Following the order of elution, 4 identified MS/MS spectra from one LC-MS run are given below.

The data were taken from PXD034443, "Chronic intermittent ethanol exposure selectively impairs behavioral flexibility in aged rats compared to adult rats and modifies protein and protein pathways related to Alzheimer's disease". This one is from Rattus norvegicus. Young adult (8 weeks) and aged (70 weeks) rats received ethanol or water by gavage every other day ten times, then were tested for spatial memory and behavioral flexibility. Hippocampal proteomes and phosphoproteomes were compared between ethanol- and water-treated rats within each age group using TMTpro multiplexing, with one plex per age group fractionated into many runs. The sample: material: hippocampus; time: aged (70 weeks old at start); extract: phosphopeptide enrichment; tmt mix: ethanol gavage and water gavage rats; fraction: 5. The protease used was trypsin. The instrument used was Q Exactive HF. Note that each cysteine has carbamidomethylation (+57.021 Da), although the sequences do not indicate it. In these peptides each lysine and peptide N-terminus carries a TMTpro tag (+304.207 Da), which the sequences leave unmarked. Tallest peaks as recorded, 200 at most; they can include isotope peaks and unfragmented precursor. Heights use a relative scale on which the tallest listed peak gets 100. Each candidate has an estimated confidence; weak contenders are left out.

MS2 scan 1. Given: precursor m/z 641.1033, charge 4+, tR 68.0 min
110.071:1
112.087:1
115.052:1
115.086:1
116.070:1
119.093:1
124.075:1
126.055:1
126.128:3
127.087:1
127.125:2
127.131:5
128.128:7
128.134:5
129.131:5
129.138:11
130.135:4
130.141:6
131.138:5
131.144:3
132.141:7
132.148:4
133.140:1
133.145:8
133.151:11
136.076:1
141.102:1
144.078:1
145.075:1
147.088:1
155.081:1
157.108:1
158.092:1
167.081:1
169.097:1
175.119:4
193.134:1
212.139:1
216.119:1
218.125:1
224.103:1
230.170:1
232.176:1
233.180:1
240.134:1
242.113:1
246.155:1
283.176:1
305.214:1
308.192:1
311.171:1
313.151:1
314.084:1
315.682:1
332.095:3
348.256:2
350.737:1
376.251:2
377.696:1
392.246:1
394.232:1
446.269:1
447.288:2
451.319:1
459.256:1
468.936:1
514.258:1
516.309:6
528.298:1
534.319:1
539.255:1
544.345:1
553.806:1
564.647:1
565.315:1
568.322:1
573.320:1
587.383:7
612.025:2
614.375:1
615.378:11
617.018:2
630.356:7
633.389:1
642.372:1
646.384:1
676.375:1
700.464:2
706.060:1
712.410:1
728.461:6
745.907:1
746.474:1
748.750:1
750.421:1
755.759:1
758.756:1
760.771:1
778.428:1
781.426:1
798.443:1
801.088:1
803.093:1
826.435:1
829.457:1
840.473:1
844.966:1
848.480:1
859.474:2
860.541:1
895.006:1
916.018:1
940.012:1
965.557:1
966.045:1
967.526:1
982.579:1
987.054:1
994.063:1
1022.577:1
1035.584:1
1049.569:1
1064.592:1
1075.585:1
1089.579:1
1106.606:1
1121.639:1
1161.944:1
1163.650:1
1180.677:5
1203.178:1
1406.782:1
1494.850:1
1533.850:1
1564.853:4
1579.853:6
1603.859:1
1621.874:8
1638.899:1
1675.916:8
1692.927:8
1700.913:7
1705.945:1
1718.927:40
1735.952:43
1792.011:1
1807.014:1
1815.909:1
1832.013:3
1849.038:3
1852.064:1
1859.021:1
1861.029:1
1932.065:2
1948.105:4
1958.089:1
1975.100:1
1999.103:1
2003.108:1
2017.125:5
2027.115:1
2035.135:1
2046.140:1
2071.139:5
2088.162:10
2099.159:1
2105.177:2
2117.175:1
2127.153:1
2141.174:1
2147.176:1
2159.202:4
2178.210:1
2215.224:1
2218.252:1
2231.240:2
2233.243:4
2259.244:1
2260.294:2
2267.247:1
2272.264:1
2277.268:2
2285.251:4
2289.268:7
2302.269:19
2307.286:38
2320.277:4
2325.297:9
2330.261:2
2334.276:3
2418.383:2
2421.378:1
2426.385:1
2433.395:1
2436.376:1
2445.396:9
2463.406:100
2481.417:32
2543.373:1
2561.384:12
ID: AAS(+79.97)VIPGSASRPTPVRPSLSAR (98%)
Labelled peaks:
- 112.09: immonium R-NH3
- 126.13: reporter
- 127.13: reporter
- 127.13: reporter
- 128.13: reporter
- 128.13: reporter
- 129.13: reporter
- 129.14: reporter
- 130.14: reporter
- 130.14: reporter
- 131.14: reporter
- 131.14: reporter
- 132.14: reporter
- 132.15: reporter
- 133.14: reporter
- 133.15: reporter
- 133.15: reporter
- 157.11: y1-H2O
- 158.09: y1-NH3
- 175.12: y1
- 224.10: int. PGS-H2O
- 242.11: int. PGS
- 246.16: y2
- 305.21: tag ion
- 313.15: int. PGSA
- 315.68: y6 2+
- 348.26: a1
- 376.25: b1
- 394.23: y11 3+
- 446.27: y4
- 447.29: b2
- 516.31: b3-H3PO4
- 615.38: b4-H3PO4
- 617.02: y18 3+
- 630.36: y6
- 712.41: y13 2+
- 728.46: b5-H3PO4
- 798.44: a5
- 826.44: b5
- 859.47: y17-H2O 2+
- 916.02: y18-H2O 2+
- 965.56: y9-NH3
- 982.58: y9
- 1163.65: y11-NH3
- 1180.68: y11
- 1406.78: y13-NH3
- 1494.85: y14
- 1564.85: y15-NH3
- 1621.87: y16-NH3
- 1638.90: y16
- 1718.93: y17-NH3
- 1735.95: y17
- 1832.01: y18-NH3
- 1849.04: y18
- 1948.11: y19
- 2017.13: y20-H3PO4
- 2088.16: y21-H3PO4
- 2218.25: b20-H3PO4
- 2561.38: parent

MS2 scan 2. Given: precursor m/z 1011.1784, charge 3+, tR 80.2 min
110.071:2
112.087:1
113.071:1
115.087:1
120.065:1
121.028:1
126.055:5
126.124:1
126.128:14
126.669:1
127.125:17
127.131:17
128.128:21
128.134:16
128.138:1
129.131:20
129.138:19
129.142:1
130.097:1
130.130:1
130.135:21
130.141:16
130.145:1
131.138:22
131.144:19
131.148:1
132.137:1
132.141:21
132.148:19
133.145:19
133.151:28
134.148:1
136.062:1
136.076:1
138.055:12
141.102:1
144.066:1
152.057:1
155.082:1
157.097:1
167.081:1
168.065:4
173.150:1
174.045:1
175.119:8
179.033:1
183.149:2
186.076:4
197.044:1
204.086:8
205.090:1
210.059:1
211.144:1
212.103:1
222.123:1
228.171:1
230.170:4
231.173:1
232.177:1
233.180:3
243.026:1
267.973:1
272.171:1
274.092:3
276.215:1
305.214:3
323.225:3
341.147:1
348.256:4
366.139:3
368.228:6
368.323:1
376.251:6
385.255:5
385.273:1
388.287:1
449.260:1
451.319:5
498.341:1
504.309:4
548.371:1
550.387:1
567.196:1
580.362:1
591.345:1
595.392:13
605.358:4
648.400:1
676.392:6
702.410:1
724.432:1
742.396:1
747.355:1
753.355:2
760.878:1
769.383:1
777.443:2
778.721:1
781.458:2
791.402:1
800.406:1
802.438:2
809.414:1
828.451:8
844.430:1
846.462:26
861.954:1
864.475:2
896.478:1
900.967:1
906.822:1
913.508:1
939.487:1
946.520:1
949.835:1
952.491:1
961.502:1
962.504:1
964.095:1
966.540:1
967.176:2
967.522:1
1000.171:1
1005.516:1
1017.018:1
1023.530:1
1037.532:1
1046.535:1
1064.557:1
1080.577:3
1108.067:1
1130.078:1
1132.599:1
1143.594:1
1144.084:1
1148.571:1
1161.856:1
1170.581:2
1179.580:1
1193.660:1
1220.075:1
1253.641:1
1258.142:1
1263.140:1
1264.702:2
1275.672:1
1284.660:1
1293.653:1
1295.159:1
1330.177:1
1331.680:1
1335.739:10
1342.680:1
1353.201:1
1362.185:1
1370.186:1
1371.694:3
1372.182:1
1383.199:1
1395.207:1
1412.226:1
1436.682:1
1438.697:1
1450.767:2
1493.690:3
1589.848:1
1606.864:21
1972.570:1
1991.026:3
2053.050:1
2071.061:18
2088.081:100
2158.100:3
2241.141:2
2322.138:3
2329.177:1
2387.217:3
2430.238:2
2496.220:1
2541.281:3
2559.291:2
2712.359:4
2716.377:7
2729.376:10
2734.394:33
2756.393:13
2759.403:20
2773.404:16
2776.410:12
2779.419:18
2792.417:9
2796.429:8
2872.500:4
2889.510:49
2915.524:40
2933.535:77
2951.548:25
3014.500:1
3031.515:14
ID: AQTATS(+79.97)PPTADRDAALNGQGEPIPLR (98%)
Labelled peaks:
- 112.09: immonium R-NH3
- 126.12: reporter
- 126.13: reporter
- 127.13: reporter
- 127.13: reporter
- 128.13: reporter
- 128.13: reporter
- 128.14: reporter
- 129.13: reporter
- 129.14: reporter
- 129.14: reporter
- 130.13: reporter
- 130.14: reporter
- 130.14: reporter
- 130.15: reporter
- 131.14: reporter
- 131.14: reporter
- 131.15: reporter
- 132.14: reporter
- 132.14: reporter
- 132.15: reporter
- 133.15: reporter
- 133.15: reporter
- 134.15: reporter
- 175.12: y1
- 305.21: tag ion
- 348.26: a1
- 368.23: y3-NH3
- 376.25: b1
- 385.26: y3
- 498.34: y4
- 504.31: b2
- 595.39: y5
- 605.36: b3
- 648.40: a4
- 676.39: b4
- 724.43: y6
- 742.40: b12-H3PO4 2+
- 777.44: b5
- 781.46: y7
- 846.46: b6-H3PO4
- 966.54: y9
- 1080.58: y10
- 1193.66: y11
- 1264.70: y12
- 1335.74: y13
- 1450.77: y14
- 1589.85: y15-NH3
- 1606.86: y15
- 1991.03: y19
- 2071.06: y20-NH3
- 2088.08: y20
- 2329.18: y23-H3PO4
- 2430.24: y24-H3PO4
- 2759.40: b25-H3PO4
- 3031.52: parent

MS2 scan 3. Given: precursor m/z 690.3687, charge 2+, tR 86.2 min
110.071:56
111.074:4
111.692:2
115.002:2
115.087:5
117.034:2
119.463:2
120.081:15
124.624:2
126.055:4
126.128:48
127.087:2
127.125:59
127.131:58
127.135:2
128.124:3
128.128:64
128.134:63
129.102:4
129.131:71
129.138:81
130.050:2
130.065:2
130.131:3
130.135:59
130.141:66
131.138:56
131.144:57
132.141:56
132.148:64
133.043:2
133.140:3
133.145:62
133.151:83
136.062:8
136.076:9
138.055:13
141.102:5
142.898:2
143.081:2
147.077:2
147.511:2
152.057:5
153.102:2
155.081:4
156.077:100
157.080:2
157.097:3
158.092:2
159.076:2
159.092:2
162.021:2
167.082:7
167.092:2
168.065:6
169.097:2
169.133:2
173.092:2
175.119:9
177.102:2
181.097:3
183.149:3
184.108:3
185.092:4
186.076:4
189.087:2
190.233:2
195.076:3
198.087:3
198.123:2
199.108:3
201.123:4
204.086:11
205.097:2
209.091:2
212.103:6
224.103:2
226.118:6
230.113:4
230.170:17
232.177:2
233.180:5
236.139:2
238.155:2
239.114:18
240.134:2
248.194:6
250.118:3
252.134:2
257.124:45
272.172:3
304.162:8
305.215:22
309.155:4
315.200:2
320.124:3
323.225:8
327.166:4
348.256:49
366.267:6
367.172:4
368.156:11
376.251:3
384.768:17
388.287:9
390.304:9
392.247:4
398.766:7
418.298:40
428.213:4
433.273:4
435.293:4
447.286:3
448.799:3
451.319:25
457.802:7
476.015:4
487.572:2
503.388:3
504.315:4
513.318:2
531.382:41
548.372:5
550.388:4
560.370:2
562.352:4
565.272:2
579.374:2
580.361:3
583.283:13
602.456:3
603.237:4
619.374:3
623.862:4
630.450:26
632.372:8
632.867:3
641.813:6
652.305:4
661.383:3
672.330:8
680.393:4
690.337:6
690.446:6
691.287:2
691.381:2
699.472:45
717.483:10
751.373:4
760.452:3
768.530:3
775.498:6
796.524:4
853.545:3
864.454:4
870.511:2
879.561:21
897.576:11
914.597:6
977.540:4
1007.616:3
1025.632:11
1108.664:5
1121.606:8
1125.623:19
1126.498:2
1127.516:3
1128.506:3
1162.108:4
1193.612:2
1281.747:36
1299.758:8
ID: LLVS(+79.97)PTQTH (99%)
Labelled peaks:
- 110.07: immonium H
- 111.07: immonium H isotope
- 126.13: reporter
- 127.13: reporter
- 127.13: reporter
- 127.14: reporter
- 128.12: reporter
- 128.13: reporter
- 128.13: reporter
- 129.13: reporter
- 129.14: reporter
- 130.13: reporter
- 130.14: reporter
- 130.14: reporter
- 131.14: reporter
- 131.14: reporter
- 132.14: reporter
- 132.15: reporter
- 133.14: reporter
- 133.15: reporter
- 133.15: reporter
- 156.08: y1
- 157.08: y1 isotope
- 181.10: int. PT-H2O
- 199.11: int. PT
- 212.10: int. TQ-H2O
- 230.11: int. TQ
- 239.11: y2-H2O
- 257.12: y2
- 305.22: tag ion
- 309.16: int. PTQ-H2O
- 327.17: int. PTQ
- 367.17: y3-H2O
- 368.16: y3-NH3
- 390.30: a1
- 418.30: b1
- 428.21: int. PTQT
- 503.39: a2
- 531.38: b2
- 565.27: y5-H2O
- 583.28: y5
- 602.46: a3
- 630.45: b3
- 652.31: y6-H3PO4
- 699.47: b4-H3PO4
- 751.37: y7-H3PO4
- 796.52: b5-H3PO4
- 864.45: y8-H3PO4
- 897.58: b6-H3PO4
- 977.54: b6-H2O
- 1025.63: b7-H3PO4

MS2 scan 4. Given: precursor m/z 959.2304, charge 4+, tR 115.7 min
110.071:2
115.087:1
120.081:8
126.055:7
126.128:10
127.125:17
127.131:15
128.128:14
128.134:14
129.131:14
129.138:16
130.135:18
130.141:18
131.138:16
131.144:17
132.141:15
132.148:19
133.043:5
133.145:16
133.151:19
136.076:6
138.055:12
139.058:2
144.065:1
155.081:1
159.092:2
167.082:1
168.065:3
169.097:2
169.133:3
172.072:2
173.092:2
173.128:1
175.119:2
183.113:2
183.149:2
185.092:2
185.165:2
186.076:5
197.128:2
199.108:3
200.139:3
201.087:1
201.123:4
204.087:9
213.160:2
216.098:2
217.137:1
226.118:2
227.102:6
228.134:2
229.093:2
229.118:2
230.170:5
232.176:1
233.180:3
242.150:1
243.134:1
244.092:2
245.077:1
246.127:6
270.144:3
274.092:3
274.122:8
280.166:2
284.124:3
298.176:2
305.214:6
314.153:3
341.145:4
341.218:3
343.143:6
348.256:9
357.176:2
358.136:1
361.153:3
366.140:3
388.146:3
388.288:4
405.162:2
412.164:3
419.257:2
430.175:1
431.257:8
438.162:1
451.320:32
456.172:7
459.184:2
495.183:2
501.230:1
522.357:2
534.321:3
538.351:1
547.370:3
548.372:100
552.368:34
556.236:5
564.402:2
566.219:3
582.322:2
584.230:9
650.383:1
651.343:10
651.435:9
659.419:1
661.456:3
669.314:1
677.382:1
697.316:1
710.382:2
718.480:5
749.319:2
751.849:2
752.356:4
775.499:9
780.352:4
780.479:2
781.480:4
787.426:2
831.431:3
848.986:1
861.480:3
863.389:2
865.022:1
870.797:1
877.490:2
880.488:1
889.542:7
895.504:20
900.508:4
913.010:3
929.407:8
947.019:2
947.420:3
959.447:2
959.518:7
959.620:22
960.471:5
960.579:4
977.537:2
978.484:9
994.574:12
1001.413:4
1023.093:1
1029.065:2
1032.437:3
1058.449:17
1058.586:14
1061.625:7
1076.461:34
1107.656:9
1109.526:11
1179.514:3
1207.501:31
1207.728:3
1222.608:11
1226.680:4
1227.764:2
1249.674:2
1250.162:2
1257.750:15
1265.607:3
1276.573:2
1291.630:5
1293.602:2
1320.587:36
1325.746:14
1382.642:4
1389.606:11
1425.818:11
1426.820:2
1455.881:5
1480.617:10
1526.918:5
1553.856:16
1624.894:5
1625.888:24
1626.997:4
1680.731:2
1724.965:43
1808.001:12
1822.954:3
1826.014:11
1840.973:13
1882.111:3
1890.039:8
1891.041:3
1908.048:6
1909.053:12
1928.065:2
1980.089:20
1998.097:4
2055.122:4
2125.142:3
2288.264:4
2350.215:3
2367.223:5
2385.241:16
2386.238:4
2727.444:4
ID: NYS(+79.97)PTEMICISSLLPEGGDGAPVTANGGLPK (99%)
Labelled peaks:
- 126.13: reporter
- 127.13: reporter
- 127.13: reporter
- 128.13: reporter
- 128.13: reporter
- 129.13: reporter
- 129.14: reporter
- 130.14: reporter
- 130.14: reporter
- 131.14: reporter
- 131.14: reporter
- 132.14: reporter
- 132.15: reporter
- 133.04: immonium C(cam)
- 133.15: reporter
- 133.15: reporter
- 136.08: immonium Y
- 155.08: int. TA-H2O
- 169.10: int. AP
- 169.13: int. PV-CO
- 172.07: int. NG
- 173.09: int. TA
- 173.13: int. IS-CO
- 183.11: int. IS-H2O
- 197.13: int. PV
- 199.11: int. PT
- 201.12: int. IS
- 226.12: int. GAP
- 227.10: int. PE
- 228.13: int. GGL
- 229.09: int. NGG
- 244.09: int. EGG
- 246.13: int. IC-CO
- 274.12: int. IC
- 280.17: int. PVT-H2O
- 284.12: int. PEG
- 298.18: int. PVT
- 305.21: tag ion
- 341.15: int. PEGG
- 343.14: int. CIS-H2O
- 361.15: int. CIS
- 405.16: int. MIC
- 419.26: b1
- 451.32: y1
- 456.17: int. PEGGD
- 548.37: y2
- 582.32: b2
- 651.34: b3-H3PO4
- 661.46: y3
- 718.48: y4
- 749.32: b3
- 775.50: y5
- 889.54: y6
- 929.41: b5-H2O
- 947.42: b5
- 977.54: y18 2+
- 978.48: b6-H3PO4
- 1058.45: b6-H2O
- 1061.63: y8
- 1076.46: b6
- 1109.53: b7-H3PO4
- 1179.51: a7
- 1207.50: b7
- 1222.61: b8-H3PO4
- 1257.75: y10
- 1320.59: b8
- 1382.64: b9-H3PO4
- 1480.62: b9
- 1680.73: b11
- 1822.95: y17-H2O
- 1840.97: y17